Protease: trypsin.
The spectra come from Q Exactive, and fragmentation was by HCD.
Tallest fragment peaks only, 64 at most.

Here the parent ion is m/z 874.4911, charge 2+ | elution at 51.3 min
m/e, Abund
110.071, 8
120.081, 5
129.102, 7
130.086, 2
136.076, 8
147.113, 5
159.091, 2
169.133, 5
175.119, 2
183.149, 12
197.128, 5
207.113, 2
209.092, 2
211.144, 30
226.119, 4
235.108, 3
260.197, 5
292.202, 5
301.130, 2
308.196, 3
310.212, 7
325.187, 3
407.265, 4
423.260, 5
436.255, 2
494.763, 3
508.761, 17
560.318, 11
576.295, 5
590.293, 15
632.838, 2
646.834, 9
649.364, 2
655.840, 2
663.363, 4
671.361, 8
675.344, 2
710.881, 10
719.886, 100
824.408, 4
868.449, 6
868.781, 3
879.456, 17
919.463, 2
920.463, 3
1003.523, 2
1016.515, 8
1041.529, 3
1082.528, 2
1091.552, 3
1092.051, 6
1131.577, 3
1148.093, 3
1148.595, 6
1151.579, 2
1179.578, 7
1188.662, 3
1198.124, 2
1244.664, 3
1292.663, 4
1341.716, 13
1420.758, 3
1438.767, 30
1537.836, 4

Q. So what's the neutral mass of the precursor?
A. Taking the proton mass 1.00728 off the m/z and then multiplying by 2 gives 1746.968 Da.

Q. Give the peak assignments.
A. 147.11 (y1), 260.20 (y2), 423.26 (y3), 560.32 (y4), 675.34 (y5), 1003.52 (y8), 1131.58 (y9), 1244.66 (y10), 1341.72 (y11), 671.36 (y11 2+), 1438.77 (y12), 719.89 (y12 2+), 1537.84 (y13), 211.14 (b2), 310.21 (b3), 407.27 (b4), 1188.66 (b11), 663.36 (b12 2+), 129.10 (y1-H2O), 130.09 (y1-NH3), 1420.76 (y12-H2O), 710.88 (y12-H2O 2+), 292.20 (b3-H2O), 183.15 (a2), 169.13 (int PV-CO), 197.13 (int PV), 301.13 (int HY), 308.20 (int PPL), 436.26 (int PPLQ), 110.07 (imm H), 136.08 (imm Y)

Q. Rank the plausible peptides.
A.
  LPVPPLQQSLDHYLK (confidence 0.99)

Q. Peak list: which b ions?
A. b2, b3, b4, b11 and b12.

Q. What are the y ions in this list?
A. y1, y2, y3, y4, y5, y8, y9, y10, y11, y12 and y13.

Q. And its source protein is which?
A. Carnitine O-acetyltransferase (CRAT, P43155), residues 38 to 52.

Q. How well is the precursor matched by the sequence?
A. Calc. m/z 874.4907, error +0.5 ppm.